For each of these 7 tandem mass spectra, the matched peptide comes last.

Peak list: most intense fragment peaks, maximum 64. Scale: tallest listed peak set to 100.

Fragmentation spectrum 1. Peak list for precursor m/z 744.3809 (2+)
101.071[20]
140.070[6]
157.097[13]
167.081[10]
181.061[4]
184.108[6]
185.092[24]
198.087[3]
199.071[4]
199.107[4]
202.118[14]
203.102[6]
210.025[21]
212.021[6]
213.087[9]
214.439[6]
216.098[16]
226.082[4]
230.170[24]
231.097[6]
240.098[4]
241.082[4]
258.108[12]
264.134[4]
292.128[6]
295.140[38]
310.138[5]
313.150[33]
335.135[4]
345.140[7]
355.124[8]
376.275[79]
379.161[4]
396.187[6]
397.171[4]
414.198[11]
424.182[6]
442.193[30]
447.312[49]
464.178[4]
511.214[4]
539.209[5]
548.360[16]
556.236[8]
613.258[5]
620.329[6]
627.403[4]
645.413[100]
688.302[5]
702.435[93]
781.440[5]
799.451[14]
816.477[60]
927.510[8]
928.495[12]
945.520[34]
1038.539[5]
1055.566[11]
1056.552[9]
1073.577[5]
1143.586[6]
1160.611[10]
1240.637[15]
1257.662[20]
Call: ETPSQENGPTAK(tmt), almost certain
Annotated peaks: 101.071 -> imm(Q), 157.097 -> PS-CO internal, 167.081 -> PS-H2O internal, 185.092 -> PS internal, 198.087 -> SQ-H2O internal, 199.107 -> TP internal, 203.102 -> a2, 213.087 -> b2-H2O, 216.098 -> SQ internal, 230.170 -> tag ion, 231.097 -> b2, 240.098 -> QE-H2O internal, 258.108 -> QE internal, 295.140 -> PSQ-H2O internal, 310.138 -> b3-H2O, 313.150 -> PSQ internal, 345.140 -> SQE internal, 376.275 -> y1, 397.171 -> b4-H2O, 414.198 -> TPSQ internal, 442.193 -> PSQE internal, 447.312 -> y2, 548.360 -> y3, 556.236 -> PSQEN internal, 613.258 -> PSQENG internal, 620.329 -> y10-H2O++, 627.403 -> y4-H2O, 645.413 -> y4, 702.435 -> y5, 799.451 -> y6-NH3, 816.477 -> y6, 927.510 -> y7-H2O, 928.495 -> y7-NH3, 945.520 -> y7, 1055.566 -> y8-H2O, 1056.552 -> y8-NH3, 1073.577 -> y8, 1143.586 -> y9-NH3, 1160.611 -> y9, 1240.637 -> y10-NH3, 1257.662 -> y10

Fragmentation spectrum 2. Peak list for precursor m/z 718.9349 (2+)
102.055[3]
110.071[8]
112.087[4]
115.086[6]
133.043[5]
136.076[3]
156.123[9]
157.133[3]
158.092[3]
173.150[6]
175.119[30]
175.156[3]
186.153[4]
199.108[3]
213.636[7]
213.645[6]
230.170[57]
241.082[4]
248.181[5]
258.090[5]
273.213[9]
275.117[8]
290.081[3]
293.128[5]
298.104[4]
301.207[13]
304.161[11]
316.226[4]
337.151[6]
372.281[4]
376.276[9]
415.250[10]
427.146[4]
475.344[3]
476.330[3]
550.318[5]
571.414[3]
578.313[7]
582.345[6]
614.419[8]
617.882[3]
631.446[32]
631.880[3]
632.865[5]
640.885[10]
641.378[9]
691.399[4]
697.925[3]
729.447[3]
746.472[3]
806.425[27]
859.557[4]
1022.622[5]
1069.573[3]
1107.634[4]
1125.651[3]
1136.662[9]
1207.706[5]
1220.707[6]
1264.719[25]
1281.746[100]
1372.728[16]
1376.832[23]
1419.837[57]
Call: (tmt)-ANYIDK(tmt)VR, almost certain
Annotated peaks: 112.087 -> imm(R-NH3), 136.076 -> imm(Y), 158.092 -> y1-NH3, 175.119 -> y1, 230.170 -> tag ion, 273.213 -> a1, 301.207 -> b1, 415.250 -> b2, 550.318 -> a3, 578.313 -> b3, 582.345 -> b6++, 614.419 -> y3-NH3, 631.446 -> y3, 631.880 -> b7++, 691.399 -> b4, 729.447 -> y4-NH3, 746.472 -> y4, 806.425 -> b5, 859.557 -> y5, 1022.622 -> y6, 1136.662 -> y7

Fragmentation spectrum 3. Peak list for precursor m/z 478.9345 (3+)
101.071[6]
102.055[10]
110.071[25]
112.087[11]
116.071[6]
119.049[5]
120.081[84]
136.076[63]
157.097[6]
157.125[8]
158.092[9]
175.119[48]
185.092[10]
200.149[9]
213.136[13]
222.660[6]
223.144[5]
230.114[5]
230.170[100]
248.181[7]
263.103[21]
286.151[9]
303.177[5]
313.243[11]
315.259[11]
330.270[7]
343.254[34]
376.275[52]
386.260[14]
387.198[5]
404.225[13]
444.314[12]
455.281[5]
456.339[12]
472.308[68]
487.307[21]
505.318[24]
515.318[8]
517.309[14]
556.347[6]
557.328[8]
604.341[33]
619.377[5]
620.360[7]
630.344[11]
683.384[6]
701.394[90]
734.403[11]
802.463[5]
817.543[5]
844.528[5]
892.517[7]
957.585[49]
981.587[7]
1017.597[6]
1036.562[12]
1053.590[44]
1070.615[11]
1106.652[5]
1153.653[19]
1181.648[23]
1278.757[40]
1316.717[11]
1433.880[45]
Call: NK(tmt)FDPSLTQR, almost certain
Annotated peaks: 101.071 -> imm(Q), 112.087 -> imm(R-NH3), 120.081 -> imm(F), 158.092 -> y1-NH3, 175.119 -> y1, 230.170 -> tag ion, 286.151 -> y2-NH3, 303.177 -> y2, 387.198 -> y3-NH3, 404.225 -> y3, 444.314 -> a2, 455.281 -> b2-NH3, 472.308 -> b2, 517.309 -> y4, 604.341 -> y5, 619.377 -> b3, 620.360 -> K(tmt)FD internal, 683.384 -> y6-H2O, 701.394 -> y6, 734.403 -> b4

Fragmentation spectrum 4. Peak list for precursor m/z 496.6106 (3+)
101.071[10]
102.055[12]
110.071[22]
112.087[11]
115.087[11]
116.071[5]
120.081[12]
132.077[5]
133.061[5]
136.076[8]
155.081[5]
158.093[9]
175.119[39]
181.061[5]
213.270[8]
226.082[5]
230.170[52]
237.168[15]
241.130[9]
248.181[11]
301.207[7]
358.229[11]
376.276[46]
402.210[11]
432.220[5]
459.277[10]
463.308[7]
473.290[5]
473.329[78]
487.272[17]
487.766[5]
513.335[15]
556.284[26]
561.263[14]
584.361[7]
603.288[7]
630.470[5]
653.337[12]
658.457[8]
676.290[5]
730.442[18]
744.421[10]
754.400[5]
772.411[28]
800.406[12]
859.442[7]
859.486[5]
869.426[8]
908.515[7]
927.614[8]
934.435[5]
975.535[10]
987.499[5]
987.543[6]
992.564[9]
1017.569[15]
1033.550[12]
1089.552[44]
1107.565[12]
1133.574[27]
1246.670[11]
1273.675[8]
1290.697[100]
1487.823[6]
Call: SGTRPGPFSQPK(tmt), almost certain
Annotated peaks: 101.071 -> imm(Q), 112.087 -> imm(R-NH3), 120.081 -> imm(F), 230.170 -> tag ion, 237.168 -> y2++, 241.130 -> b5-H2O++, 376.276 -> y1, 402.210 -> b4, 473.329 -> y2, 556.284 -> b6, 584.361 -> y3-NH3, 653.337 -> b7, 772.411 -> a8, 800.406 -> b8, 869.426 -> b9-H2O, 1487.823 -> p

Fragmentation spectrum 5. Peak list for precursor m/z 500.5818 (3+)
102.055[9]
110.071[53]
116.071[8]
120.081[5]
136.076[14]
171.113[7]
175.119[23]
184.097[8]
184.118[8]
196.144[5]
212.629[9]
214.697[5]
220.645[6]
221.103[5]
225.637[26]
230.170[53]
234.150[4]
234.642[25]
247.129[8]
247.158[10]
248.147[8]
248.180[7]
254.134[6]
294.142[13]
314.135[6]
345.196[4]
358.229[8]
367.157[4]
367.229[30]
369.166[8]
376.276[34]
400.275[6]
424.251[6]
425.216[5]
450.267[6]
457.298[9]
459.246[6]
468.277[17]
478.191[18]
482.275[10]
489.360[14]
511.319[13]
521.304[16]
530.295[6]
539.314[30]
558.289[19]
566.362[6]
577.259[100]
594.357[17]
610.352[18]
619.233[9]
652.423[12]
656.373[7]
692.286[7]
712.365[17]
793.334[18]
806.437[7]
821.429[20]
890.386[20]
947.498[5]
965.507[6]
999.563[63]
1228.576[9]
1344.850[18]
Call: (tmt)-HTAAPTDPADGPV, carrying a sodium ion in place of a proton (+21.982 Da) at an undetermined site, highly likely
Annotated peaks: 110.071 -> imm(H), 184.118 -> b1++, 225.637 -> b2-H2O++, 230.170 -> tag ion, 234.642 -> b2++, 314.135 -> PTD internal, 345.196 -> b5-H2O++, 367.229 -> b1, 450.267 -> b2-H2O, 468.277 -> b2, 511.319 -> a3, 521.304 -> b3-H2O, 539.314 -> b3, 577.259 -> y6, 610.352 -> b4, 619.233 -> PTDPAD(na) internal, 692.286 -> y7, 793.334 -> y8, 890.386 -> y9, 1228.576 -> b10

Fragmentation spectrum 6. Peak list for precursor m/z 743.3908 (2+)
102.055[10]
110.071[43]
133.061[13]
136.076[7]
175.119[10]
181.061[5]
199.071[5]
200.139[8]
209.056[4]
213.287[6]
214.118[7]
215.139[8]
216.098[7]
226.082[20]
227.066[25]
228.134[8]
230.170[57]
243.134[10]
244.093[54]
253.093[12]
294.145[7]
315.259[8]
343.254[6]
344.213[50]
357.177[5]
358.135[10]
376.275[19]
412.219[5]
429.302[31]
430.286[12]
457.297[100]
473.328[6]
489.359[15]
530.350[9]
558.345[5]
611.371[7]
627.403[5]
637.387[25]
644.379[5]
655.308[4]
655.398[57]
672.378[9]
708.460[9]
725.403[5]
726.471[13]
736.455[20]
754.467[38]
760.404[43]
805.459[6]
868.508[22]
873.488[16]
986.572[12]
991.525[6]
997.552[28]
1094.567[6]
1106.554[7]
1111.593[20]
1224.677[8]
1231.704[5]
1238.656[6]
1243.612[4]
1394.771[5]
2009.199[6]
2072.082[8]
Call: (tmt)-NIPTVNENLEN, almost certain
Annotated peaks: 102.055 -> imm(E), 133.061 -> y1, 200.139 -> NL-CO internal, 214.118 -> VN internal, 215.139 -> LE-CO internal, 228.134 -> NL internal, 230.170 -> tag ion, 243.134 -> LE internal, 244.093 -> y2-H2O, 344.213 -> b1, 357.177 -> y3-H2O, 358.135 -> NEN internal, 412.219 -> PTVN internal, 429.302 -> a2, 457.297 -> b2, 627.403 -> a4, 637.387 -> b4-H2O, 655.308 -> PTVNEN internal, 655.398 -> b4, 726.471 -> a5, 736.455 -> b5-H2O, 754.467 -> b5, 868.508 -> b6, 997.552 -> b7, 1094.567 -> b8-NH3, 1111.593 -> b8, 1224.677 -> b9

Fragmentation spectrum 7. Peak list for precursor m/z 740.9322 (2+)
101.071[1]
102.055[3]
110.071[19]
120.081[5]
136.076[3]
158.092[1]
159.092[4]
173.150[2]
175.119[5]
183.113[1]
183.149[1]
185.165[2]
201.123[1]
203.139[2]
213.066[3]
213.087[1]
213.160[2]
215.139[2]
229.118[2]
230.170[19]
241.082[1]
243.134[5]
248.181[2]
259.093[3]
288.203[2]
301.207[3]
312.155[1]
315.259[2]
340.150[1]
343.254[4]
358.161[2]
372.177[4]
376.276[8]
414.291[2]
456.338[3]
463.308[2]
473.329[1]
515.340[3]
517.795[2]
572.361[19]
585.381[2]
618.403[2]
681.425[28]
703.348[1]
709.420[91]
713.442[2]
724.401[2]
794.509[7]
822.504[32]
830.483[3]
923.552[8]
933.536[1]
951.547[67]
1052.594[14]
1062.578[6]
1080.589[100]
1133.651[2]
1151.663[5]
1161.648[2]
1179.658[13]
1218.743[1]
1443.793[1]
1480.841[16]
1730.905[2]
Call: (tmt)-ALTGHLEEVVLA, almost certain
Annotated peaks: 102.055 -> imm(E), 110.071 -> imm(H), 185.165 -> VL-CO internal, 201.123 -> EV-CO internal, 203.139 -> y2, 213.160 -> VL internal, 215.139 -> LT internal, 229.118 -> EV internal, 230.170 -> tag ion, 241.082 -> EE-H2O internal, 243.134 -> LE internal, 259.093 -> EE internal, 301.207 -> b1, 340.150 -> EEV-H2O internal, 358.161 -> EEV internal, 372.177 -> LEE internal, 414.291 -> b2, 515.340 -> b3, 572.361 -> b4, 681.425 -> a5, 709.420 -> b5, 794.509 -> a6, 822.504 -> b6, 923.552 -> a7, 933.536 -> b7-H2O, 951.547 -> b7, 1052.594 -> a8, 1062.578 -> b8-H2O, 1080.589 -> b8, 1151.663 -> a9, 1161.648 -> b9-H2O, 1179.658 -> b9

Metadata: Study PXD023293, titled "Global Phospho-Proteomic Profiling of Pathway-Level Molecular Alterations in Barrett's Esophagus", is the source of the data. The sample was sourced from Homo sapiens. Digestion: trypsin. Analysis was carried out on Q Exactive HF-X. Fragment peaks have been charge-reduced to 1+ wherever their charge could be determined.